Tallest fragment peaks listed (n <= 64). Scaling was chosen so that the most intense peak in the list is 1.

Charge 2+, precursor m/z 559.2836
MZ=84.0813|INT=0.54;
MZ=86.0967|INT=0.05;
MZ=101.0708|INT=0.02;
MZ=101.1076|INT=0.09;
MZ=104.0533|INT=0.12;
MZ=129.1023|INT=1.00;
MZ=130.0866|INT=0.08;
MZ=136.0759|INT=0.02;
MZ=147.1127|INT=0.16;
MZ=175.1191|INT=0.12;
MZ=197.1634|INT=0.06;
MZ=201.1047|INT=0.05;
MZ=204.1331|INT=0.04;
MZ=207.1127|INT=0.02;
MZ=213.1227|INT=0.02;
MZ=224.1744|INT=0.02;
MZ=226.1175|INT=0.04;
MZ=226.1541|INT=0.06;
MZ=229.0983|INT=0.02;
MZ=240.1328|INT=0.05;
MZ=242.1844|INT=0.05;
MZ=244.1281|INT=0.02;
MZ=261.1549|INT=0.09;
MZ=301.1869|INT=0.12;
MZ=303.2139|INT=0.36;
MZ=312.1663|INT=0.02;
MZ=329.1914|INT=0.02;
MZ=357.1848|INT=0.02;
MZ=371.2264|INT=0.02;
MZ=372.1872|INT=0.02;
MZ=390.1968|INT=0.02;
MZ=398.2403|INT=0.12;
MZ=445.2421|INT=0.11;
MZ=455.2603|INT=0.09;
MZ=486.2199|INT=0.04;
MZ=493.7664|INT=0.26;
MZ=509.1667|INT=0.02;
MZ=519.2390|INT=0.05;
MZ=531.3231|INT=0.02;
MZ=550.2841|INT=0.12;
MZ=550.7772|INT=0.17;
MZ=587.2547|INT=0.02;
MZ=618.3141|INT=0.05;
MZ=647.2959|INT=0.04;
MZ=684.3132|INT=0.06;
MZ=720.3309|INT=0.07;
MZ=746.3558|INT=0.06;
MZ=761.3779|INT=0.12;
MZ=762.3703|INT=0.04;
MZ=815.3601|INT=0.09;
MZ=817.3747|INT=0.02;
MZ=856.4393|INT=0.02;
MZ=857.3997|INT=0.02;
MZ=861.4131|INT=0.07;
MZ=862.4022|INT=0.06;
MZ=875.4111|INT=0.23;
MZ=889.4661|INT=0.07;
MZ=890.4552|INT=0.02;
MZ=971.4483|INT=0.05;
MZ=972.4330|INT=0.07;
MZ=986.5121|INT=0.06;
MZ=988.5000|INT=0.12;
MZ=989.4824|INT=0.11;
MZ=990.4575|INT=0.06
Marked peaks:
129.1023	y1-H2O
84.0813	Imm-K-NH3
550.7772	precursor-NH3++
147.1127	y1
398.2403	y4
301.1869	y3
550.2841	precursor-H2O++
989.4824	y9
455.2603	y5
101.1076	a1
130.0866	y1-NH3
861.4131	y8
720.3309	b6
972.4330	y9-NH3
971.4483	b9
618.3141	y6
240.1328	b2-NH3
204.1331	y2
136.0759	Imm-Y
817.3747	b7
101.0708	Imm-Q
Peptide call: KQNEYGPPGK (very strong)
Mods: none
Elemental formula: C49H76N14O16
Theoretical neutral mass: 1116.5564 Da
Protein: Calcium-activated chloride channel regulator 4 (CLCA4, Q14CN2)
Position in protein: 142-151
Residues whose order the peaks leave open: N3-E4
Probably co-isolated: KIEVQEENK/2 at m/z 558.80, with b2 242.1844, y2 261.1549, b3 371.2264, y3 390.1968, y4 519.2390, y5 647.2959, b7 856.4393, y7 875.4111, y8 988.5000

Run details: The protein sample was treated with trypsin for digestion.